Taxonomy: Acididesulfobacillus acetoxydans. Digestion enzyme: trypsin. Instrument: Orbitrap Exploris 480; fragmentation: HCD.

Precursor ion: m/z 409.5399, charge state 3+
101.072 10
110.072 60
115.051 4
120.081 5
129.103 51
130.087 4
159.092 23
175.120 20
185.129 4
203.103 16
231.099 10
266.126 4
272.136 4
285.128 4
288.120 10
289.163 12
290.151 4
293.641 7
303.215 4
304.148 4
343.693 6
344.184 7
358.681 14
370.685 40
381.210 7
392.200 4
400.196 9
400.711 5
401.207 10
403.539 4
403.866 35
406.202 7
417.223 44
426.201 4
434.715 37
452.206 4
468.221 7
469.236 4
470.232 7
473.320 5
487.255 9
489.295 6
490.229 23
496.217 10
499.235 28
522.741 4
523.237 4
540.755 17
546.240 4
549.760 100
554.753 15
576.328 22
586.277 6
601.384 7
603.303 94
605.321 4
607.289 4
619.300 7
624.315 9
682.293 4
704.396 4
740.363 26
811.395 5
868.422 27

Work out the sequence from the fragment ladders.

Taking the precursor at m/z 409.5399 with its charge of 3+, we get a neutral mass of 1225.598 Da.

In the y series, reading runs from the C-terminus and begins at water plus a proton (19.018):
y1 175.120: +156.102 = R
y2 289.163: +114.043 = N
y3 417.223: +128.060 = Q
y4 603.303: +186.080 = W
y5 740.363: +137.060 = H
y6 811.395: +71.032 = A
y7 868.422: +57.027 = G
What remains between the final y ion and the whole peptide (MH+)? 358.18 = a gap, left open

b series (read from the N-terminus; start 1.007, a proton):
b 487.255: +486.248 = a gap, left open
b 624.315: +137.060 = H

Combined: <gap 358.18>GAHWQNR. These steps give only the mass of each gap.

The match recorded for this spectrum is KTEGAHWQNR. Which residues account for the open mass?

Gap 358.18 -> KTE (358.185)
Total: 1225.595 Da calculated, 1225.598 Da from the precursor.

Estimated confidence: 99%
Fragment ions: Q immonium = 101.07, H immonium = 110.07, W immonium = 159.09, y1 = 175.12, internal TE-CO = 203.10, internal TE = 231.10, internal GAH = 266.13, y2-NH3 = 272.14, internal TEG = 288.12, y2 = 289.16, y4-NH3++ = 293.64, b6-NH3++ = 304.15, y5++ = 370.69, y3-NH3 = 400.20, precursor-H2O+++ = 403.54, precursor-NH3+++ = 403.87, y6++ = 406.20, y3 = 417.22, y7-NH3++ = 426.20, y7++ = 434.72, internal HWQ = 452.21, b5-NH3 = 470.23, b5 = 487.26, y8-H2O++ = 490.23, y8++ = 499.24, y9-H2O++ = 540.76, y9++ = 549.76, y4-NH3 = 586.28, y4 = 603.30, b6-NH3 = 607.29, b6 = 624.32, y5 = 740.36, y6 = 811.40, y7 = 868.42